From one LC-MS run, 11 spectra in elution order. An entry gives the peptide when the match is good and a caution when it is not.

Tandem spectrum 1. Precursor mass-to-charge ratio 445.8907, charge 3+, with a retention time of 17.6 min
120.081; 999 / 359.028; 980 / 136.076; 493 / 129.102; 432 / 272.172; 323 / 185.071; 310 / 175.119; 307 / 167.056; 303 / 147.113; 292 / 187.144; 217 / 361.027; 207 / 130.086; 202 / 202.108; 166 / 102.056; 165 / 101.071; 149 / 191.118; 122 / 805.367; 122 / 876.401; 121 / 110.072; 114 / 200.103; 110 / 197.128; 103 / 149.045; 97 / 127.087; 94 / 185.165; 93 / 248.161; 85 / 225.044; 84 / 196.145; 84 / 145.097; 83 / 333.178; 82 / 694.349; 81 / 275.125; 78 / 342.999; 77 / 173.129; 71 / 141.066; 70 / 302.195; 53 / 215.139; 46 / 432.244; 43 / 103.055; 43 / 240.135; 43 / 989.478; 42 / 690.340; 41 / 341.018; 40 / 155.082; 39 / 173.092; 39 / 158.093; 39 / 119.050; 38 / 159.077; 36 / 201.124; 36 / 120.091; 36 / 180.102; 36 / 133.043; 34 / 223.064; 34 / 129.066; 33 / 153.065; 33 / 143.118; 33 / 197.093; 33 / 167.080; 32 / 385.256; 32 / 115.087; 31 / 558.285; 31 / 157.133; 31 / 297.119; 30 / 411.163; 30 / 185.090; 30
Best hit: FAQLADEEREK [0.85]
Modifications: none | Backbone bonds with an ion: 5 of 10
Ion assignments:
101.07: Q immonium
102.06: E immonium
120.08: F immonium
129.10: y(1)-H2O
130.09: y(1)-NH3
147.11: y(1)
191.12: a(2)
690.34: y(5)
805.37: y(6)
876.40: y(7)
989.48: y(8)

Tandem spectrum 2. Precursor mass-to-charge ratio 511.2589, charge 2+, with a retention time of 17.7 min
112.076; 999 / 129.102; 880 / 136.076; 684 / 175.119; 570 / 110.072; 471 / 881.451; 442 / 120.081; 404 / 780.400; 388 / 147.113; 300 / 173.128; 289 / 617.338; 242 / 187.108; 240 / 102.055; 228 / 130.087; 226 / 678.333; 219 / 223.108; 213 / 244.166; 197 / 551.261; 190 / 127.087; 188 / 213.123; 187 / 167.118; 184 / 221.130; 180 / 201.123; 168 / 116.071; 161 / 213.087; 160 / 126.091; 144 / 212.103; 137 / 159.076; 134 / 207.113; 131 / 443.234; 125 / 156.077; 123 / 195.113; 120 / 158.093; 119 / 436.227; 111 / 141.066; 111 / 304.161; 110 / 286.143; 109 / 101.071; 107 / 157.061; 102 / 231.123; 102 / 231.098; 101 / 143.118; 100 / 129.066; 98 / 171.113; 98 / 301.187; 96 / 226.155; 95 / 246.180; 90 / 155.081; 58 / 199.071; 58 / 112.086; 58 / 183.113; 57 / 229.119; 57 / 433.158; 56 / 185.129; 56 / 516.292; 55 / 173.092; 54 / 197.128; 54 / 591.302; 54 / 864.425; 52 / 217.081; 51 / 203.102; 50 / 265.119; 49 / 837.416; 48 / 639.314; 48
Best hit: ETKM(ox)NLNR [0.50]
Ion assignments:
102.06: a(1)
112.09: R-NH3 immonium
158.09: y(1)-NH3
175.12: y(1)
203.10: a(2)
213.09: b(2)-H2O
231.10: b(2)
516.29: y(4)

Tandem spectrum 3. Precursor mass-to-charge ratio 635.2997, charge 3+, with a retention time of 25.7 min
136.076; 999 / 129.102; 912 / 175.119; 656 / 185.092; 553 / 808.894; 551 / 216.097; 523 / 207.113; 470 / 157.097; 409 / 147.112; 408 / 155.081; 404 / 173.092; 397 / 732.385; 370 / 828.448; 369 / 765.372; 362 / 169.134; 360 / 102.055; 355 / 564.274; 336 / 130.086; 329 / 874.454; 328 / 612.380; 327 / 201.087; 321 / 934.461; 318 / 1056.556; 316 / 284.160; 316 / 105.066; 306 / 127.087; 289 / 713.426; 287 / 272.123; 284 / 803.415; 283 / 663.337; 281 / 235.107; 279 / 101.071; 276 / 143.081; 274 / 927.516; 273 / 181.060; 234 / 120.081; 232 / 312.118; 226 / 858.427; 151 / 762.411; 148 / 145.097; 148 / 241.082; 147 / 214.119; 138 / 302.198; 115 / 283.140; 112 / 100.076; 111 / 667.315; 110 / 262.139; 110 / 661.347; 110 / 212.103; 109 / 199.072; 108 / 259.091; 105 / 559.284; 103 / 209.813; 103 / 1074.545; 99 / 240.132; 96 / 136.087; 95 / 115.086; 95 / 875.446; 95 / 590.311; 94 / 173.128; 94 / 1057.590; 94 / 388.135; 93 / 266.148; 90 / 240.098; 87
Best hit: ATQEAAEEEAAAAAAEKDK [0.99]
Modifications: none | Backbone bonds with an ion: 9 of 18
Ion assignments:
101.07: Q immonium
102.06: E immonium
129.10: y(1)-H2O
130.09: y(1)-NH3
145.10: a(2)
147.11: y(1)
155.08: b(2)-H2O
173.09: b(2)
262.14: y(2)
283.14: b(3)-H2O
590.31: y(5)
661.35: y(6)
732.39: y(7)
803.42: y(8)
874.45: y(9)
1074.55: y(11)

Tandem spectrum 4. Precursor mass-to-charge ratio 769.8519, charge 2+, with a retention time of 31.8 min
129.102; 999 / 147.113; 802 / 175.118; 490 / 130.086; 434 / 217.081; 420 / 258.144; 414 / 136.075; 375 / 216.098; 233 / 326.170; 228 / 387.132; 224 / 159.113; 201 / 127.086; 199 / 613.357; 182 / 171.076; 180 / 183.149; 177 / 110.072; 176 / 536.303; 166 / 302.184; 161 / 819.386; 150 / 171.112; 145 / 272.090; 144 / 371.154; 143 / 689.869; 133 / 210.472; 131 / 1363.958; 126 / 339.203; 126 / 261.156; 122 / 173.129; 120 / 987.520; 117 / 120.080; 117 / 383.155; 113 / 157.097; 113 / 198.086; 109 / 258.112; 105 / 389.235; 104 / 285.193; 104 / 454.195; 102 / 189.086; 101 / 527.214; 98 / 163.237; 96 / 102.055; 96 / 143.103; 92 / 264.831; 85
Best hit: TDSQNADDGVFIEK [0.70]
Ion assignments:
102.06: E immonium
120.08: F immonium
129.10: y(1)-H2O
130.09: y(1)-NH3
147.11: y(1)
189.09: a(2)
217.08: b(2)
258.14: y(2)-H2O
389.24: y(3)
536.30: y(4)

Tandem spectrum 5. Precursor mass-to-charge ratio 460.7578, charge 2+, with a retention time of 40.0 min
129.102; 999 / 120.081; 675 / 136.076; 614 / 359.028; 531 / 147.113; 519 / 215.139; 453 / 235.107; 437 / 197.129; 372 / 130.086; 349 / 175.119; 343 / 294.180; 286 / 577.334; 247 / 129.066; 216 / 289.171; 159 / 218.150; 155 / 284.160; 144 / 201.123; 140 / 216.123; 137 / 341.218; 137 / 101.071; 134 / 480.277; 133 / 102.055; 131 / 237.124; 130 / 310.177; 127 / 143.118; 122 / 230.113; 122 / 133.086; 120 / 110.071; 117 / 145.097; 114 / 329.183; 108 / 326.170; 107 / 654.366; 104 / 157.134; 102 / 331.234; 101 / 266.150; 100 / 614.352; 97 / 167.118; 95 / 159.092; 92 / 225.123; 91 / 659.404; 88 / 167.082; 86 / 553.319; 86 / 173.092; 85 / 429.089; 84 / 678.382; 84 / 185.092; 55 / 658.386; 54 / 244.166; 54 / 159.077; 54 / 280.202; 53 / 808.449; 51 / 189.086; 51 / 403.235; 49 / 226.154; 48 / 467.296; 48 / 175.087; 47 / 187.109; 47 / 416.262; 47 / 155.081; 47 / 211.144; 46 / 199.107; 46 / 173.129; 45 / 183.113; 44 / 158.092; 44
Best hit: TPELLYGK [0.25]
Ion assignments:
102.06: E immonium
129.10: y(1)-H2O
130.09: y(1)-NH3
136.08: Y immonium
147.11: y(1)
187.11: y(2)-NH3
199.11: b(2)
480.28: y(4)

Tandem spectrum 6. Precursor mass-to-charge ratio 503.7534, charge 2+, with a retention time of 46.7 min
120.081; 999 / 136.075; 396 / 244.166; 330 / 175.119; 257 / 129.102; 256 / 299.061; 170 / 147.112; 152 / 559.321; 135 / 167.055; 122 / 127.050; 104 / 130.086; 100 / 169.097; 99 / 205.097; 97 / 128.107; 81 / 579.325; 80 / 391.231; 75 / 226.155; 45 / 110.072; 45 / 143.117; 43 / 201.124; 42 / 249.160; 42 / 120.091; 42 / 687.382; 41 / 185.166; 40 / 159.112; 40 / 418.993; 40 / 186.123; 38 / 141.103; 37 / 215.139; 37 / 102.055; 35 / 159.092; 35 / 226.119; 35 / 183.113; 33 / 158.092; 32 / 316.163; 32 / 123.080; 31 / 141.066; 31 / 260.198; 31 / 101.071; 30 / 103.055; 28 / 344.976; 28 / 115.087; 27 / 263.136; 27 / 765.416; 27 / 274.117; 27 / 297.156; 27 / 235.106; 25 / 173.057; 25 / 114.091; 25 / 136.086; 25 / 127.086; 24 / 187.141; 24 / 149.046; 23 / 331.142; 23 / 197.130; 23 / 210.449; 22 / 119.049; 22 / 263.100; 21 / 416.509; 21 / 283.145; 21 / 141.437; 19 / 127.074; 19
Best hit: GDFGAPAFPK [0.90]
Modifications: none | Backbone bonds with an ion: 6 of 9
Ion assignments:
120.08: F immonium
129.10: y(1)-H2O
130.09: y(1)-NH3
147.11: y(1)
173.06: b(2)
226.12: int GAP
226.16: y(2)-H2O
244.17: y(2)
297.16: int GAPA
316.16: int PAF
391.23: y(3)
559.32: y(5)
687.38: y(7)

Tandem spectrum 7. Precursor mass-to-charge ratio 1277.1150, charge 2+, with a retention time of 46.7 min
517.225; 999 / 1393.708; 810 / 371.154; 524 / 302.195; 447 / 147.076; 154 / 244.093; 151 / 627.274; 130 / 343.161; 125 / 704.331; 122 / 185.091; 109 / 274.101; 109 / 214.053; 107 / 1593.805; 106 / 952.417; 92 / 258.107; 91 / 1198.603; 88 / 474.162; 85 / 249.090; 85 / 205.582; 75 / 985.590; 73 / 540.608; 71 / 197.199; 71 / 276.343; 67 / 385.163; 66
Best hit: GDAVTM(ox)IQEAQPVRPAEVQPSGEQ [0.90]
Modifications: oxidation on M6 | Backbone bonds with an ion: 6 of 23
Ion assignments:
147.08: y(1)
185.09: int PS
244.09: b(3)
249.09: int TM(ox)
258.11: y(2)-H2O
274.10: int SGE
343.16: b(4)
371.15: int PSGE
517.23: y(5)
627.27: y(6)-H2O
704.33: b(7)
1393.71: y(13)

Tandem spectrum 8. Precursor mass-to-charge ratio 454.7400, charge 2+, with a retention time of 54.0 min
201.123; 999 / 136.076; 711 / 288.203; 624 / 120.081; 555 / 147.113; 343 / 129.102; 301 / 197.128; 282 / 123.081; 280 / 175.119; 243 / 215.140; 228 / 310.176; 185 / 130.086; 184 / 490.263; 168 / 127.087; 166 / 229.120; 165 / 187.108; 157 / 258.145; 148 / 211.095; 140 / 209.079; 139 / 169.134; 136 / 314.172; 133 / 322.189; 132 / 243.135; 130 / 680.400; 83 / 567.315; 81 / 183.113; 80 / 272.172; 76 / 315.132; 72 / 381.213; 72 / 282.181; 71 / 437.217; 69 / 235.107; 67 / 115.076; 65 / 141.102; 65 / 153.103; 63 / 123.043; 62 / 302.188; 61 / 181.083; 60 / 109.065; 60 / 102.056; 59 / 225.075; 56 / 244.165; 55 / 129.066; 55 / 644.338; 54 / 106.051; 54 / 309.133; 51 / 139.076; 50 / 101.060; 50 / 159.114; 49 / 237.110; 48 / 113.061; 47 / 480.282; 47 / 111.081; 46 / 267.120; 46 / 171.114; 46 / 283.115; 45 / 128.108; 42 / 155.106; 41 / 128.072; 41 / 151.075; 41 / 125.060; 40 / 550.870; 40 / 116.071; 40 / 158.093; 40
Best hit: no confident match

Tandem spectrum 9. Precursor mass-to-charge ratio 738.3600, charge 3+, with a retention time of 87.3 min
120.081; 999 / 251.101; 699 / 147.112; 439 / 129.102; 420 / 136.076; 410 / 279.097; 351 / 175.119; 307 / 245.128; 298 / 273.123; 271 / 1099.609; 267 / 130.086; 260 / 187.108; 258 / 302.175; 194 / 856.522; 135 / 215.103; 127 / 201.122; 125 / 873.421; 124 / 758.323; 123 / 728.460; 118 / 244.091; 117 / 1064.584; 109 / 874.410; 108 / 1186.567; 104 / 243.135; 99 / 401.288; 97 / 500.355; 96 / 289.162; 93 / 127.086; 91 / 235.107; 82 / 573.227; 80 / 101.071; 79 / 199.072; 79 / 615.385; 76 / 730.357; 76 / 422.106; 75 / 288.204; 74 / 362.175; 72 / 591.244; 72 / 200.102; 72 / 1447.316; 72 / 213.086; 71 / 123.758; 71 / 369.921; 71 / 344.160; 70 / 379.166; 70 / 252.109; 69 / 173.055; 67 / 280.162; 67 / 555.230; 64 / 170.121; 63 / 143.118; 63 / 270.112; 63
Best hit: C(cam)M(ox)VAMKDYVDQQLDVLIR [0.50]; alternatively C(cam)MVAM(ox)KDYVDQQLDVLIR [0.35]
The doubt is over which residue is modified.
Ion assignments for the first candidate:
101.07: Q immonium
136.08: Y immonium
175.12: y(1)
288.20: y(2)
401.29: y(3)
500.36: y(4)
615.39: y(5)
728.46: y(6)
856.52: y(7)
1099.61: y(9)

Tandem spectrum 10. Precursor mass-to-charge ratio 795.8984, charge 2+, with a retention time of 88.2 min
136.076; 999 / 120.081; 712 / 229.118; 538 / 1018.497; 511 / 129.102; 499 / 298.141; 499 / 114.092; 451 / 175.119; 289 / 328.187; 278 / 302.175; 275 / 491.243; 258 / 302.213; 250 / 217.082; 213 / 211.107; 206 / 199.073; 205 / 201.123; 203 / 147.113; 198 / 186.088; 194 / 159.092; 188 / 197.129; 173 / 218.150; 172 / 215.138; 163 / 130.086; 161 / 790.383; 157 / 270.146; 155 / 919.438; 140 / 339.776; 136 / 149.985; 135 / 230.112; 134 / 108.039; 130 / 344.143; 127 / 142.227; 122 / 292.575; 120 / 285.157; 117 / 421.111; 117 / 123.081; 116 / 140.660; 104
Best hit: DTVASVVEDLAGTDAK [0.90]
Modifications: none | Backbone bonds with an ion: 6 of 15
Ion assignments:
129.10: y(1)-H2O
130.09: y(1)-NH3
147.11: y(1)
199.07: b(2)-H2O
201.12: y(2)-NH3
217.08: b(2)
218.15: y(2)
230.11: int AGT
298.14: b(3)-H2O
328.19: int VVE
344.14: int VED
491.24: y(5)
919.44: y(9)
1018.50: y(10)

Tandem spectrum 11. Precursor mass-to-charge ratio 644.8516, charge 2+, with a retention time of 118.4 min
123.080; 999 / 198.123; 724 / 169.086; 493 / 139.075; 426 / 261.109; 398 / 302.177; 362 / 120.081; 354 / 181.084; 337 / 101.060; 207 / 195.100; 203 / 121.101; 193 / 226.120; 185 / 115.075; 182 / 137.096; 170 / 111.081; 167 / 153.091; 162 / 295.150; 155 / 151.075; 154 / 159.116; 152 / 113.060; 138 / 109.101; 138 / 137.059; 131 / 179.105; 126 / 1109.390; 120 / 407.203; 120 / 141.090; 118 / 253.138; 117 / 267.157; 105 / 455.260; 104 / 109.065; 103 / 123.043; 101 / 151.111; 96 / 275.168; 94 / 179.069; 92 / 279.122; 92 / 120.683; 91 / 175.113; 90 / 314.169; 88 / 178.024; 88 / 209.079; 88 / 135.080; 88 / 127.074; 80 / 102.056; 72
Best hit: none found

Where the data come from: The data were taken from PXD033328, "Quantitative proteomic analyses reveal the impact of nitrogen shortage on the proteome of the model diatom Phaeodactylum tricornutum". Species of origin: Phaeodactylum tricornutum. Recorded for this sample: strain: Pt1 CCMP2561; material: cells; time: 7 days. Protease for the digest: trypsin. Measured on Q Exactive HF (HCD).